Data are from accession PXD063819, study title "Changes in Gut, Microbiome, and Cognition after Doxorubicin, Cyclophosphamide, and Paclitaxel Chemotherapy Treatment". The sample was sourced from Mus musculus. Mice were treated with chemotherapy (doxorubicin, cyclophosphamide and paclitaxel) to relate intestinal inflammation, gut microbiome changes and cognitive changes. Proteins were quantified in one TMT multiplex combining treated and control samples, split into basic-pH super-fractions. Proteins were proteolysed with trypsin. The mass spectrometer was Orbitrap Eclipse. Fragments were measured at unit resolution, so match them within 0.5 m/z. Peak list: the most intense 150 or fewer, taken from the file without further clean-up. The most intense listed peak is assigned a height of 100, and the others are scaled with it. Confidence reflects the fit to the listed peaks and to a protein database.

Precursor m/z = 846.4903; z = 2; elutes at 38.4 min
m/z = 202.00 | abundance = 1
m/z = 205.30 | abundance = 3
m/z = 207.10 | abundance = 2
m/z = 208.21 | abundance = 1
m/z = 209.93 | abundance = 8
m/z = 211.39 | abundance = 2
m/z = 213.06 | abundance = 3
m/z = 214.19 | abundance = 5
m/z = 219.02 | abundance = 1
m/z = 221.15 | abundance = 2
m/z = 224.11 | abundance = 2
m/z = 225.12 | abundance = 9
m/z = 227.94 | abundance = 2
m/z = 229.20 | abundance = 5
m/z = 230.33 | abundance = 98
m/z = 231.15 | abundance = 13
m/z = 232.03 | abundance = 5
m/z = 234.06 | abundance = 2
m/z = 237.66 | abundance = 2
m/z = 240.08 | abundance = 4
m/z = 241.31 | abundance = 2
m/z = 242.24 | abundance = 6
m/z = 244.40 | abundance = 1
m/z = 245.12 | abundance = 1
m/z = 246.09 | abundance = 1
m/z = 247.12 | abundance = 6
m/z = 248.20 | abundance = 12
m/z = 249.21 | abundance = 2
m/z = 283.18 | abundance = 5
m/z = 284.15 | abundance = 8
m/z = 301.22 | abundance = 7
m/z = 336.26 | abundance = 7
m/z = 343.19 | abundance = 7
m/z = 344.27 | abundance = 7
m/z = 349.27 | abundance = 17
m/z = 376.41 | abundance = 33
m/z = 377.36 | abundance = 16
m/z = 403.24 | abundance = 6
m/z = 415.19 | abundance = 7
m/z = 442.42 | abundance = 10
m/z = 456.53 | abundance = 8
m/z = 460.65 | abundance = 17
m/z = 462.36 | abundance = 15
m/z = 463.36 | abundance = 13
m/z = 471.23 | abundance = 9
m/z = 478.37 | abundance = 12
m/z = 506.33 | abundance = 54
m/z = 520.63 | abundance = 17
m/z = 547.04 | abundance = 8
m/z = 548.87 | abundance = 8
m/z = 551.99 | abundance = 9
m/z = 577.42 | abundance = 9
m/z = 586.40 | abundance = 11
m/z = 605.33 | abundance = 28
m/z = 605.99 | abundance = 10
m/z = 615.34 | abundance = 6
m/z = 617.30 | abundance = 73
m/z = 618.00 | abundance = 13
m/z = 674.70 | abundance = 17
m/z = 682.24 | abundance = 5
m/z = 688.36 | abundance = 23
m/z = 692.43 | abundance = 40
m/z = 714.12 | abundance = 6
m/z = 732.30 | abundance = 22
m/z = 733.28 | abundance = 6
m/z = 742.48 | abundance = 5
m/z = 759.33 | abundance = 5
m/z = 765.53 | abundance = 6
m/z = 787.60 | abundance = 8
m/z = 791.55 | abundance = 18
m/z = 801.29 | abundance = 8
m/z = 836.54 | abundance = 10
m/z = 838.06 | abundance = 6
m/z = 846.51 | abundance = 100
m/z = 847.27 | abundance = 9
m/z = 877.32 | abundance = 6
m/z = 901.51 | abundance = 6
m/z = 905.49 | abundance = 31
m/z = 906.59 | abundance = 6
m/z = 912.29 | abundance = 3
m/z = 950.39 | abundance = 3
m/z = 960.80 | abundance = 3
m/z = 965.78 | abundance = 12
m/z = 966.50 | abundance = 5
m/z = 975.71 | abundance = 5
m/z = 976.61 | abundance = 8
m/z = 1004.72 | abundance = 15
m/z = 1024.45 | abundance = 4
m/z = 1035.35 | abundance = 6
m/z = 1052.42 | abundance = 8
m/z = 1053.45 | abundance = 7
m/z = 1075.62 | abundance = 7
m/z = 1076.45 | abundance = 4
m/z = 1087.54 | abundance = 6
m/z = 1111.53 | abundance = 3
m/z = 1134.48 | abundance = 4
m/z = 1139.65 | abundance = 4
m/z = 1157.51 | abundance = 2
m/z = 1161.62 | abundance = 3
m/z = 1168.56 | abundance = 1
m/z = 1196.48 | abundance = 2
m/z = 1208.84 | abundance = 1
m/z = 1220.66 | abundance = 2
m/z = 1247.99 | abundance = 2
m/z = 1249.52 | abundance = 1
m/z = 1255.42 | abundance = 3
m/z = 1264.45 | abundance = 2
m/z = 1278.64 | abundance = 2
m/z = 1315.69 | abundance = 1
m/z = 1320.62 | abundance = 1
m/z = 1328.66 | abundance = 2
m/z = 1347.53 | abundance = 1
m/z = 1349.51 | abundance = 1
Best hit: [TMT6plex]-FEVSVNVAPGSK[TMT6plex] 99%
PTMs: a TMT 6/10/11-plex tag on the N-terminus and a TMT 6/10/11-plex tag on K12; Molecular formula: C71[13C]8H128N16[15N]2O22; Precursor mass error: +0.0 ppm; Source protein: Inter alpha-trypsin inhibitor, heavy chain 4 (Itih4, A6X935); Precursor neutral mass: 1690.966 Da
Peaks accounted for: [(617.30, "y(4)"), (506.33, "b(2)"), (692.43, "b(4)"), (376.41, "y(1)"), (905.49, "b(6)"), (605.33, "b(3)"), (688.36, "y(5)"), (791.55, "b(5)"), (349.27, "a(1)"), (1004.72, "b(7)"), (478.37, "a(2)"), (442.42, "y(7)-H2O++"), (577.42, "a(3)"), (787.60, "y(6)"), (976.61, "a(7)"), (1075.62, "b(8)"), (906.59, "b(6) 13C"), (901.51, "y(7)"), (1087.54, "y(9)"), (1076.45, "b(8) 13C")]